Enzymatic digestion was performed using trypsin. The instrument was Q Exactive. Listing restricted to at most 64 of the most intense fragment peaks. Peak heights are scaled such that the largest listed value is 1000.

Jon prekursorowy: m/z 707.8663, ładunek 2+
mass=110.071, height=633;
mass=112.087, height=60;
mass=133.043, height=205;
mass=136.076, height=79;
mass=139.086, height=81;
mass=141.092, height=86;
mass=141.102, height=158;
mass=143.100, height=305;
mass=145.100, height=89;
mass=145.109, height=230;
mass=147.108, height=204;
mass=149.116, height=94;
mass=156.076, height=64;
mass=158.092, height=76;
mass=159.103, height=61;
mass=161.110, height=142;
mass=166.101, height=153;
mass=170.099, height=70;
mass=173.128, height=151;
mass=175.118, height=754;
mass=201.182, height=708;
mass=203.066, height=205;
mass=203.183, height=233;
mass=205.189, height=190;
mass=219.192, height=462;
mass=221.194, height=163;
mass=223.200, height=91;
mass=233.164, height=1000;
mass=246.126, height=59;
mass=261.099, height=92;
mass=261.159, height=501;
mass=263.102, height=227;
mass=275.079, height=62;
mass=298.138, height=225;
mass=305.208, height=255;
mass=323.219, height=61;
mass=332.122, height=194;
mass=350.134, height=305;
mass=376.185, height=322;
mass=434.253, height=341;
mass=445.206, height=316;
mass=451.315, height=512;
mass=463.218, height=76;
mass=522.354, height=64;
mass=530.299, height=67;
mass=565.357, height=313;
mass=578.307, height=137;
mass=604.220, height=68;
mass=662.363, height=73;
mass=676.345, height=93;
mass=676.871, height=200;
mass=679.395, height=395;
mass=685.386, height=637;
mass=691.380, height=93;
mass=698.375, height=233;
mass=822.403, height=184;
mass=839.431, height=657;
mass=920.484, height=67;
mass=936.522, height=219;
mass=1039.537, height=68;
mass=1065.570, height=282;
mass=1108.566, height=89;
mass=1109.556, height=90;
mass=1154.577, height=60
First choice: LFDSIC(+57.02)NNK(+304.21), firm
Modifications: carbamidomethylation on C6 and an iTRAQ 8-plex tag on K9
Chemical formula: C54[13C]7H99N16[15N]O19S
Error: -3.4 ppm
Matched intensity: 36%
Cleavages seen: 7 of 8
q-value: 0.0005
Measured neutral mass: 1413.718 Da
Residues whose order the peaks leave open: L1-F2
Fragment ions: 451.315 y1; 565.357 y2; 679.395 y3; 839.431 y4; 1039.537 y6; 1154.577 y7; 261.159 b2; 376.185 b3; 463.218 b4; 822.403 y4-NH3; 445.206 b4-H2O; 233.164 a2; 332.122 internal FDS-H2O; 350.134 internal FDS; 133.043 C(cam) immonium